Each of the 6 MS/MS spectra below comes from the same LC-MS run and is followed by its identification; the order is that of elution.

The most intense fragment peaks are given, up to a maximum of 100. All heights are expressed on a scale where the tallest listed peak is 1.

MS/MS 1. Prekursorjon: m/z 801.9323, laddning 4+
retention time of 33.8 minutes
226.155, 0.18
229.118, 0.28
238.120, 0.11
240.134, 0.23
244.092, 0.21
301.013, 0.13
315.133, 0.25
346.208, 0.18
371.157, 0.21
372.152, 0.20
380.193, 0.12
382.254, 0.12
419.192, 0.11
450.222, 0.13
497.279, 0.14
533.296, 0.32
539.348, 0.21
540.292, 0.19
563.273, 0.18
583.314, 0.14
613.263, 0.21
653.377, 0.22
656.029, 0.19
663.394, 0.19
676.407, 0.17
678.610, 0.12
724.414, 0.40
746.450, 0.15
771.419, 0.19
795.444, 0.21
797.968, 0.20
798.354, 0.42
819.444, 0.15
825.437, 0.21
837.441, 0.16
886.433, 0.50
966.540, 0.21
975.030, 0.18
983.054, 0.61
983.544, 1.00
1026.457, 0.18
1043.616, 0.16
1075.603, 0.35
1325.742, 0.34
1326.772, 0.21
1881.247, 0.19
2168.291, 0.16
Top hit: IM[+15.9949]DFGAFVEVLPGTDGLVHISQLAHHRVK via the M+2 peak (high)
Molecular formula: C145H228N40O40S
From protein: Polyribonucleotide nucleotidyltransferase (pnp, A0A0K2GJQ2)
Organism: Nitrospira moscoviensis
Measured neutral mass: 3203.700 Da (M+2 peak)
Ions assigned:
539.348  y4
676.407  y5
1075.603  y9
1325.742  y11
797.968  y14 2+
983.054  y18 2+
798.354  b7
1026.457  b9
371.157  internal PGTD

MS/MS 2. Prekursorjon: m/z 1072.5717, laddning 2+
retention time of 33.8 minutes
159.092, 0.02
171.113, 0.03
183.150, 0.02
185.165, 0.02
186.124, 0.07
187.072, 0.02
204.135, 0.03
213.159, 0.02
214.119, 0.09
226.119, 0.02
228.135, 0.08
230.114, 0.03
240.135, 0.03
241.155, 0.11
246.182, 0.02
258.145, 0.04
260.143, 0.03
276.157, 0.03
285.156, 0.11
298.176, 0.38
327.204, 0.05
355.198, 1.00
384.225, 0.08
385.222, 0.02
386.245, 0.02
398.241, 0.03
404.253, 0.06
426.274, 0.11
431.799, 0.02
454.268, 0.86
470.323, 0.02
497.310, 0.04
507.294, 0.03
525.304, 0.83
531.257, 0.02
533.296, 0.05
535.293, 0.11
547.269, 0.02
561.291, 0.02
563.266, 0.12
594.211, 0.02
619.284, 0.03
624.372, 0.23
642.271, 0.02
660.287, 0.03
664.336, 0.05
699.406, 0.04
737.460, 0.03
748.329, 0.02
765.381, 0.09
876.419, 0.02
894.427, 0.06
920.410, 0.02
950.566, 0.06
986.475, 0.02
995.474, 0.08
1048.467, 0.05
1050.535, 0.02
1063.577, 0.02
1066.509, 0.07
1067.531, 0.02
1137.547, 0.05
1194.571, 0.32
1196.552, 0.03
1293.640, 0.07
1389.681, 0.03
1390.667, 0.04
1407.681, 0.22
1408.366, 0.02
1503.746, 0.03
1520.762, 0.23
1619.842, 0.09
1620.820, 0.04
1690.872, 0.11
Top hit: [+27.9949]-IVGGVAVINVGAATETEMKEK (high)
Molecular formula: C92H158N24O32S
From protein: Chaperonin GroEL (groEL, A0A0K2G9S5)
Organism: Nitrospira moscoviensis
Measured neutral mass: 2143.129 Da
Ions assigned:
276.157  y2
404.253  y3
535.293  y4
664.336  y5
765.381  y6
894.427  y7
995.474  y8
1066.509  y9
1137.547  y10
1194.571  y11
1293.640  y12
1407.681  y13
1520.762  y14
1619.842  y15
1690.872  y16
241.155  b2
298.176  b3
355.198  b4
454.268  b5
525.304  b6
624.372  b7
737.460  b8
950.566  b10
258.145  y2-H2O
386.245  y3-H2O
876.419  y7-H2O
1389.681  y13-H2O
1390.667  y13-NH3
1503.746  y14-NH3
507.294  b6-H2O
213.159  a2
327.204  a4
426.274  a5
497.310  a6
171.113  internal VA
186.124  internal NV-CO
214.119  internal NV
228.135  internal IN
260.143  internal MK
285.156  internal GGVA
384.225  internal INVG
398.241  internal AVIN

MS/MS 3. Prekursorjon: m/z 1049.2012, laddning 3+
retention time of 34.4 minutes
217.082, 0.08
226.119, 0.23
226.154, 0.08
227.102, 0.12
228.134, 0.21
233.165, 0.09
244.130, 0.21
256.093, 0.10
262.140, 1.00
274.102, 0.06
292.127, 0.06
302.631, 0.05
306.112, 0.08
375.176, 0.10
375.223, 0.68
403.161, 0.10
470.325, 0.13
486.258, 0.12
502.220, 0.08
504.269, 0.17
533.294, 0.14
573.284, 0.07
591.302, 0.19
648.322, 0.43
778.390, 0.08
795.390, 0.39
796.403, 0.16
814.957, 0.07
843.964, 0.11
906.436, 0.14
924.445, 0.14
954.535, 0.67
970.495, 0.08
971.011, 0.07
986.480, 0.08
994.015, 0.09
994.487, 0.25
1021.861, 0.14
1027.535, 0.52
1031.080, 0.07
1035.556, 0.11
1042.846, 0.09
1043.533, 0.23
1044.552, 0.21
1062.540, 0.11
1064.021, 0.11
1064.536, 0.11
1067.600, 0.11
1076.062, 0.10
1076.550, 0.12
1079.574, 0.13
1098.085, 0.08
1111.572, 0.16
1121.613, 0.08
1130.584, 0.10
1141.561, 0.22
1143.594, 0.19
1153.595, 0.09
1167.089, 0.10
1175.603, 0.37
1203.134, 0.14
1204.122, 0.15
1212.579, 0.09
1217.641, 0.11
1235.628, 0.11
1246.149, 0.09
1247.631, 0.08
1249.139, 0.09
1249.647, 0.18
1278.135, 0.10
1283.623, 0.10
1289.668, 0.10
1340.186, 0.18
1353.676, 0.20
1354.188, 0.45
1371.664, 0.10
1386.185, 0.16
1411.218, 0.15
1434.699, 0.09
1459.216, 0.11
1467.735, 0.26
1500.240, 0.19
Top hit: QVAGTLRLDLAQYREM[+15.9949]AAFAQFGSELDK via the M+1 peak (very high)
Molecular formula: C138H218N38O44S
From protein: ATP synthase subunit alpha (atpA, A0A0K2G725)
Organism: Nitrospira moscoviensis
Measured neutral mass: 3144.582 Da (M+1 peak)
Ions assigned:
262.140  y2
375.223  y3
504.269  y4
591.302  y5
648.322  y6
795.390  y7
994.487  y9
1141.561  y10
1212.579  y11
1283.623  y12
1459.216  y26 2+
228.134  b2
954.535  b9
1076.062  b19 2+
1111.572  b20 2+
1175.603  b21 2+
1249.139  b22 2+
244.130  y2-H2O
486.258  y4-H2O
573.284  y5-H2O
906.436  y8-NH3
1386.185  y24-H2O 2+
1500.240  y27-NH3 2+
994.015  b18-NH3 2+
1167.089  b21-NH3 2+
1027.535  p-CH4SO 3+
1042.846  p-H2O 3+
217.082  internal SE
256.093  internal GSE-H2O
274.102  internal GSE
1249.647  b22 2+ M+1

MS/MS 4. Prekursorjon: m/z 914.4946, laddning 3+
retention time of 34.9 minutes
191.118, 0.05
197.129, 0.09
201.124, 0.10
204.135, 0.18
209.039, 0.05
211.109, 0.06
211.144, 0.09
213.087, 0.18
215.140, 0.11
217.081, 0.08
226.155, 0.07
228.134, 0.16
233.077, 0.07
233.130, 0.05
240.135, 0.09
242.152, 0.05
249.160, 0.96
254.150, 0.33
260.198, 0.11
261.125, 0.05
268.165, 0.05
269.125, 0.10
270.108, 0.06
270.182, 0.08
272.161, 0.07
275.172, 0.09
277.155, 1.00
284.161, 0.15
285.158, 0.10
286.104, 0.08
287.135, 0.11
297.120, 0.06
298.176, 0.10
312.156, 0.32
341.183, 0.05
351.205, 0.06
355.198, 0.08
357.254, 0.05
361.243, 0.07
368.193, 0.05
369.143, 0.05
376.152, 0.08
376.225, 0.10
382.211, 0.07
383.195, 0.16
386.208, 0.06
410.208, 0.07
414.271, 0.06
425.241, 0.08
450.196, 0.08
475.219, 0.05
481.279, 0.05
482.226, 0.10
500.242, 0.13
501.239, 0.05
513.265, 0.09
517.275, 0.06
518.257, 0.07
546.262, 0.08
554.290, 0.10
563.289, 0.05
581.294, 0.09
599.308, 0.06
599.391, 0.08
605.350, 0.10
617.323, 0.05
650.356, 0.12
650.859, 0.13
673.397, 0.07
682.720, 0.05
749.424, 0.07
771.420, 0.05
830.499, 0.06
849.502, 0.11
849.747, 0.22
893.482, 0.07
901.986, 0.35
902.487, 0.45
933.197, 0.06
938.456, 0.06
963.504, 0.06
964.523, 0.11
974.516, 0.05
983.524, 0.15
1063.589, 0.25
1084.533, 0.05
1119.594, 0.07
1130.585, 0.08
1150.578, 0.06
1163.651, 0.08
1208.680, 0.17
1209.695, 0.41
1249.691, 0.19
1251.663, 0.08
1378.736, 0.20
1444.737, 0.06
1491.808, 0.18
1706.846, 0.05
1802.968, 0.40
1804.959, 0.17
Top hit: YLVQGTLYPDVIESVSFRGPSATIK via the M+1 peak (very high)
Molecular formula: C126H198N30O38
From protein: GMP synthase [glutamine-hydrolyzing] (guaA, A0A0K2GB03)
Organism: Nitrospira moscoviensis
Measured neutral mass: 2740.462 Da (M+1 peak)
Ions assigned:
260.198  y2
361.243  y3
673.397  y7
1063.589  y10
1249.691  y12
1378.736  y13
1491.808  y14
1802.968  y17
901.986  y17 2+
983.524  y18 2+
277.155  b2
376.225  b3
1150.578  b10
414.271  y4-H2O
893.482  y17-NH3 2+
974.516  y18-H2O 2+
249.160  a2
254.150  internal GTL-H2O
269.125  internal QGT-H2O
272.161  internal GTL
285.158  internal VQG
287.135  internal QGT
312.156  internal PDV
376.152  internal YPD
425.241  internal PDVI
475.219  internal YPDV
902.487  y17 2+ M+1

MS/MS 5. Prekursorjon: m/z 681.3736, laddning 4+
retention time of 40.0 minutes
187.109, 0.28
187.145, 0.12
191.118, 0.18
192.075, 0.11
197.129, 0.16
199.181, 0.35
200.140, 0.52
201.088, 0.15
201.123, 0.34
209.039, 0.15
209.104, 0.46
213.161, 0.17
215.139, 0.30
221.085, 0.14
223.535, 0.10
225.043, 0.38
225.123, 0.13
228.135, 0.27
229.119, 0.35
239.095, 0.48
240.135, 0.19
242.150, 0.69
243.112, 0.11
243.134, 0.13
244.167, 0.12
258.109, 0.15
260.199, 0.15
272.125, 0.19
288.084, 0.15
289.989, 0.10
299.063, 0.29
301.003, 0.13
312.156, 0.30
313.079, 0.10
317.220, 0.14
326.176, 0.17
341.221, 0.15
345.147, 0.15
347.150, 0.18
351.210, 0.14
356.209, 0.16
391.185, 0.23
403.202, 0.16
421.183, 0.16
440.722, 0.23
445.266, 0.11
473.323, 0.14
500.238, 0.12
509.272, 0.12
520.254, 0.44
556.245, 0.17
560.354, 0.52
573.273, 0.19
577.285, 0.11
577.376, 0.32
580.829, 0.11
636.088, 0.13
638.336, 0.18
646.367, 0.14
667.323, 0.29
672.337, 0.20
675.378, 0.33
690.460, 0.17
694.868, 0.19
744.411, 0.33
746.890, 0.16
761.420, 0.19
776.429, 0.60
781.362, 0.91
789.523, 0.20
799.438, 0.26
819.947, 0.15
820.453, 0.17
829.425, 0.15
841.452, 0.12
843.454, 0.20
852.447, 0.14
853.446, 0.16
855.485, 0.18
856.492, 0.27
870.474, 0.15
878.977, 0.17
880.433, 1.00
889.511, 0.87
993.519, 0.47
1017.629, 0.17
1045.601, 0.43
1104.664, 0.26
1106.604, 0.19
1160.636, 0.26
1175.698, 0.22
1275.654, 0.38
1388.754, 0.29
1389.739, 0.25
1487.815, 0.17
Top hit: AHPDVFNVLLQVLDDGVLTDSLGRK via the M+1 peak (very high)
Molecular formula: C121H197N33O38
From protein: Negative regulator of genetic competence ClpC/MecB (clpC, A0A0K2GD33)
Organism: Nitrospira moscoviensis
Measured neutral mass: 2721.465 Da (M+1 peak)
Ions assigned:
473.323  y4
560.354  y5
675.378  y6
776.429  y7
889.511  y8
445.266  y8 2+
1045.601  y10
1160.636  y11
1275.654  y12
638.336  y12 2+
1388.754  y13
694.868  y13 2+
1487.815  y14
744.411  y14 2+
209.104  b2
421.183  b4
520.254  b5
667.323  b6
781.362  b7
391.185  b7 2+
880.433  b8
440.722  b8 2+
993.519  b9
1106.604  b10
799.438  y15-H2O 2+
187.145  internal LT-CO
197.129  internal LT-H2O
200.140  internal QV-CO
201.123  internal SL
213.161  internal VL
215.139  internal LT
228.135  internal QV
229.119  internal LD
242.150  internal LQ
272.125  internal DGV
288.084  internal DDG
312.156  internal PDV
341.221  internal LQV
573.273  internal PDVFN
672.337  internal PDVFNV

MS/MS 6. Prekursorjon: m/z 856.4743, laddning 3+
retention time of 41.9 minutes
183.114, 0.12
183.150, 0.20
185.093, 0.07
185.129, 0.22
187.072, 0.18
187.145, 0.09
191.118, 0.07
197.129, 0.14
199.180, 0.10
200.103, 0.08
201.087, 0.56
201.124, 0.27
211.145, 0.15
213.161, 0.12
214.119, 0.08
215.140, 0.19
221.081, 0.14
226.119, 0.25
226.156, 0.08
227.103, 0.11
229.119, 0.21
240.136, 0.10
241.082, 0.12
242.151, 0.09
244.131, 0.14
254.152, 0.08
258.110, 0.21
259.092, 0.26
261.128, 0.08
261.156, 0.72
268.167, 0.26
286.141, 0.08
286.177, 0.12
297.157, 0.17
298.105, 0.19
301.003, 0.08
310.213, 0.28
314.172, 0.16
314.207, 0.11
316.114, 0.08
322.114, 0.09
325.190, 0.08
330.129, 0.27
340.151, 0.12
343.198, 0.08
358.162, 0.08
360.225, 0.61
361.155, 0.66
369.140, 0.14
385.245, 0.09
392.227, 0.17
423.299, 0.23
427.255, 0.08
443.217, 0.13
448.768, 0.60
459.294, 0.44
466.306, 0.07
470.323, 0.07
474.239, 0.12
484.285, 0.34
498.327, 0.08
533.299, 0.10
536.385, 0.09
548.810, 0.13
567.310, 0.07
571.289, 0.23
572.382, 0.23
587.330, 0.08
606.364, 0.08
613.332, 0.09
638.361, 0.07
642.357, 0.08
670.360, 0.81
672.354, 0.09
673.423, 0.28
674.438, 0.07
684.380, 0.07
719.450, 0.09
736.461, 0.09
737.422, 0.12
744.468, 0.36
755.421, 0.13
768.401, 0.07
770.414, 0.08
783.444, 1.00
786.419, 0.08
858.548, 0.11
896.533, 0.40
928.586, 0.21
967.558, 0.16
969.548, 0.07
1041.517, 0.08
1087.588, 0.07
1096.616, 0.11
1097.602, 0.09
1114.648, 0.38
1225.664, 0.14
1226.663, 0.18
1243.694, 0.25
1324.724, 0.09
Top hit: [+27.9949]-M[+15.9949]GKPLVIIAEEVEGEALATLVVNK (high)
Molecular formula: C114H195N27O37S
From protein: Chaperonin GroEL (groEL, A0A0K2G9S5)
Organism: Nitrospira moscoviensis
Measured neutral mass: 2566.401 Da
Ions assigned:
261.156  y2
360.225  y3
459.294  y4
572.382  y5
673.423  y6
744.468  y7
928.586  y9
1114.648  y11
1243.694  y12
361.155  b3
571.289  b5
670.360  b6
783.444  b7
392.227  b7 2+
896.533  b8
448.768  b8 2+
967.558  b9
484.285  b9 2+
1096.616  b10
548.810  b10 2+
1225.664  b11
613.332  b11 2+
1324.724  b12
244.131  y2-NH3
343.198  y3-NH3
1226.663  y12-NH3
297.157  b3-CH4SO
606.364  b6-CH4SO
719.450  b7-CH4SO
183.150  internal PL-CO
185.129  internal IA
187.072  internal EG
187.145  internal TL-CO
197.129  internal TL-H2O
201.087  internal AE
201.124  internal EV-CO
211.145  internal PL
213.161  internal LV
214.119  internal VN
215.140  internal TL
226.156  internal KP
229.119  internal EV
241.082  internal EE-H2O
258.110  internal GEA
259.092  internal EE
268.167  internal LAT-H2O
286.141  internal VEG
286.177  internal LAT
298.105  internal EGE-H2O
310.213  internal PLV
314.172  internal IAE
314.207  internal TLV
316.114  internal EGE
330.129  internal AEE
340.151  internal EEV-H2O
358.162  internal EEV
385.245  internal ATLV
423.299  internal PLVI
427.255  internal IIAE
443.217  internal IAEE
536.385  internal PLVII

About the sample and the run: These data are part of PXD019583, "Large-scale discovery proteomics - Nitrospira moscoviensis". Organism: Nitrospira moscoviensis. Sample details: strain: M-1; genome: NZ_CP011801.1; material: cells; medium: NOB mineral salts medium with nitrite; setting: membrane bioreactor, steady state; extract: membrane protein fraction (DDM solubilised). The digest was prepared with trypsin. Mass spectrometer used: Q Exactive.